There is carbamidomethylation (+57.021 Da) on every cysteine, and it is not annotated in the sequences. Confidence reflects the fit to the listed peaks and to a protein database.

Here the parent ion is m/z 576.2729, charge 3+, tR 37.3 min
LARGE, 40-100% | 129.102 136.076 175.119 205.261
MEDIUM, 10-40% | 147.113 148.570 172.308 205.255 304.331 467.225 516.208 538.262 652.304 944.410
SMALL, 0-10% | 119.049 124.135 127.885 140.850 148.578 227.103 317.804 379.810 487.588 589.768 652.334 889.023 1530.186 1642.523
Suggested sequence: TKQPEAQYENAYER, 90%
Modifications: none
Chemical formula: C74H111N21O27
Calculated monoisotopic mass: 1725.7958 Da
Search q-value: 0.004
Observed mass: 1725.797 Da
Residues whose order the peaks leave open: T1-Q7, Y8-E9, Y12-E13
Ion assignments: imm. Y (136.08), y1 (175.12), y3 (467.23), y4 (538.26), y5 (652.30), y7 (944.41)

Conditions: Digestion of the proteins employed trypsin. Mass spectrometer: Q Exactive.